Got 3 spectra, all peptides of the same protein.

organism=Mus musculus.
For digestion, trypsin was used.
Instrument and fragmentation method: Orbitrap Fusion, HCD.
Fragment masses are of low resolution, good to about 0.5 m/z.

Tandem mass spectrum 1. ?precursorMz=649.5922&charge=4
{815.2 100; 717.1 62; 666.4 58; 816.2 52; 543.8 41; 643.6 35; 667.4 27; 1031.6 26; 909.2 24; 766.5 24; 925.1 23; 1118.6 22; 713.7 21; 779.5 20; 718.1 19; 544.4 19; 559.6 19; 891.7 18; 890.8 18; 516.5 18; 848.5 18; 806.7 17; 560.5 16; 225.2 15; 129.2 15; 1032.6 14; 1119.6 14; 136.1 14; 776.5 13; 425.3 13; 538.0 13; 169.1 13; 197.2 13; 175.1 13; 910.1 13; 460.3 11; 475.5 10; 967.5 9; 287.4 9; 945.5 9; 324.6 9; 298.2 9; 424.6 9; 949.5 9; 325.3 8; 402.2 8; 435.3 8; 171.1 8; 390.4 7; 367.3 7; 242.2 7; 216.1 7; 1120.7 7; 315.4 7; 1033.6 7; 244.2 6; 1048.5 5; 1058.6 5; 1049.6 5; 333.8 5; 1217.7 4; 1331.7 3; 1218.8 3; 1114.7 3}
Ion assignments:
y1	175.1
a2	197.2
b2	225.2
b8 2+	390.4
y6 2+	402.2
y3	425.3
b4	435.3
y8 2+	516.5
y14 3+	543.8
y5	666.4
y5 iso1	667.4
y12 2+	717.1
y13 2+	766.5
b8	779.5
y14 2+	815.2
b9-H2O	848.5
y16 2+	909.2
b10-H2O	949.5
b10	967.5
y8	1031.6
y8 iso1	1032.6
y9	1118.6
y9 iso1	1119.6
y10	1217.7
y10 iso1	1218.8
y11	1331.7
Best candidate: HSPLSSGISTPVTNVSPMHLQHIR - firm

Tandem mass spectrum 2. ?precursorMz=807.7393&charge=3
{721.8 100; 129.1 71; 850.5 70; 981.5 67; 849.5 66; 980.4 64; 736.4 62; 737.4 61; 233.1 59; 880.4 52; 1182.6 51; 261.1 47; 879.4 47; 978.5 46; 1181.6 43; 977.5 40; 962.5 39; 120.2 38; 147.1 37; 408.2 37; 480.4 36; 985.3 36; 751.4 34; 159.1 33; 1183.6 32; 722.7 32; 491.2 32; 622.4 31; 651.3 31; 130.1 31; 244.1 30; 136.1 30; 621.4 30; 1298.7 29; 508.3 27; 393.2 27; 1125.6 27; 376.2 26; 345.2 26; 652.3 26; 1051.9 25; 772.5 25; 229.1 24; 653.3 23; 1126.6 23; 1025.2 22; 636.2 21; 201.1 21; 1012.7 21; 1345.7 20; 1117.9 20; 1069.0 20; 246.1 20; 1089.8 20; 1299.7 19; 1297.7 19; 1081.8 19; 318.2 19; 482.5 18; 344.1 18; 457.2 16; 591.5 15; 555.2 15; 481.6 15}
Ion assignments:
immonium F	120.2
y1-H2O	129.1
immonium Y	136.1
y1	147.1
y2-NH3	229.1
b2	244.1
y2	246.1
y3-NH3 or b6 2+	376.2
y3	393.2
b8 2+ or y4-NH3	491.2
y4	508.3
y10 2+	591.5
y5	621.4
b5	651.3
y12 2+	721.8
y6	736.4
y7	849.5
b7	879.4
b8-H2O	962.5
y8	977.5
b8	980.4
y18 2+	1089.8
y10	1181.6
b11	1297.7
Best candidate: KDPYFVETPYGFQLDLDFVK - firm

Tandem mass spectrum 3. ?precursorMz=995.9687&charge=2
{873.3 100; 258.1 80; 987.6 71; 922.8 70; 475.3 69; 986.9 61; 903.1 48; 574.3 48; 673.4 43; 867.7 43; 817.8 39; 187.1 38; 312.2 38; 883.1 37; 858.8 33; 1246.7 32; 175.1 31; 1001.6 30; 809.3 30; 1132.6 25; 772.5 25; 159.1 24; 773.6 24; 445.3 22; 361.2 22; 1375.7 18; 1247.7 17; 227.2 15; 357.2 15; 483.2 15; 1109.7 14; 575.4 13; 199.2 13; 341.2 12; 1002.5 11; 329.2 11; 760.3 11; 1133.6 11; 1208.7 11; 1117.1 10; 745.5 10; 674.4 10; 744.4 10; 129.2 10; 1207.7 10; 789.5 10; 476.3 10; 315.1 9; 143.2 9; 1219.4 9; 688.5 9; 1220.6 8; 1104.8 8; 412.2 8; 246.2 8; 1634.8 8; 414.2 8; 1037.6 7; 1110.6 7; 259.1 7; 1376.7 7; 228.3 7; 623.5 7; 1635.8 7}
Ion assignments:
a2	159.1
y1	175.1
b2	187.1
b3	258.1
y2	312.2
a4	329.2
b4	357.2
b5	414.2
y3	475.3
y3 iso1	476.3
b6-H2O	483.2
y4	574.3
y4 iso1	575.4
y5	673.4
y5 iso1	674.4
y11 2+	688.5
b8	745.5
y6	772.5
y13 2+	789.5
y14 2+	817.8
y15 2+	867.7
y16 2+	903.1
p-H2O 2+	986.9
y8	1001.6
y8 iso1	1002.5
y9	1132.6
y9 iso1	1133.6
b12	1219.4
b12 iso1	1220.6
y10	1246.7
y10 iso1	1247.7
y11	1375.7
y11 iso1	1376.7
y14	1634.8
y14 iso1	1635.8
Best candidate: SVAVGSDENMNDVVVYHR - firm

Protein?
KN motif and ankyrin repeat domains 1 (Kank1, E9Q238).

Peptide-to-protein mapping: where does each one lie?
KDPYFVETPYGFQLDLDFVK (28-47), HSPLSSGISTPVTNVSPMHLQHIR (241-264), SVAVGSDENMNDVVVYHR (405-422).

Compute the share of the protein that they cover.
Coverage 5% (62/1360 residues).